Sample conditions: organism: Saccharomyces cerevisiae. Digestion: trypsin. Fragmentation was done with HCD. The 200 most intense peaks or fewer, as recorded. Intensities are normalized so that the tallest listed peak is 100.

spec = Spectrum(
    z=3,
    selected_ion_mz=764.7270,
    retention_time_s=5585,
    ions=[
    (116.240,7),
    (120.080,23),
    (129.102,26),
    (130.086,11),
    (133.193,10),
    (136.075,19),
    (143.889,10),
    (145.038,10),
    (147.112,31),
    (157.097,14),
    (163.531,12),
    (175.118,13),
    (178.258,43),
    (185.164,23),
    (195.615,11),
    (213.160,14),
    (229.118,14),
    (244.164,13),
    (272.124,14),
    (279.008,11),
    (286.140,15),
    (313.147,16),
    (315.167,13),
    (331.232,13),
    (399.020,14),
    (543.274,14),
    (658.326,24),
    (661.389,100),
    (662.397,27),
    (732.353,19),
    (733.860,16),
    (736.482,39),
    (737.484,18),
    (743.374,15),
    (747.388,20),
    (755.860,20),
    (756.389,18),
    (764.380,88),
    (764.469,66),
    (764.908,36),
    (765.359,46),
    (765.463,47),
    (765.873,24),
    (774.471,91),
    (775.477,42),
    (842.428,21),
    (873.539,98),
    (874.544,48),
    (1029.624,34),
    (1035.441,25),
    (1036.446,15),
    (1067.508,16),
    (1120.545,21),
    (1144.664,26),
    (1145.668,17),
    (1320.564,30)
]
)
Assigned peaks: 147.112 -> y1 +K, 331.232 -> y3 +AI, 661.389 -> y6 +TQT, 774.471 -> y7 +L, 873.539 -> y8 +V, 1029.624 -> y10 +GV, 1144.664 -> y11 +D, 157.097 -> b2 +VG, 315.167 -> b4 +GT, 543.274 -> b6 +ID, 1035.441 -> b10, 1320.564 -> b13 +IDG, 130.086 -> y1-NH3, 129.102 -> a2, 185.164 -> int VL-CO, 213.160 -> int VL, 229.118 -> int ID, 272.124 -> int DGV, 286.140 -> int IDG, 662.397 -> y6 13C, 775.477 -> y7 13C, 874.544 -> y8 13C, 1036.446 -> b10 13C, 1145.668 -> y11 13C
Leading candidate: VGGTIDDTEM[+15.9949]IDGVVLTQTAIK
Confidence in the match: confident, 99%
PTMs: oxidation on M10
Chemical formula: C97H166N24O37S
Calculated mass: 2291.1566 Da
Neutral mass: 2291.159 Da
Order taken from the database: V1-G2, G3-T4, I5-D6, D7-M10, T17-T19, A20-I21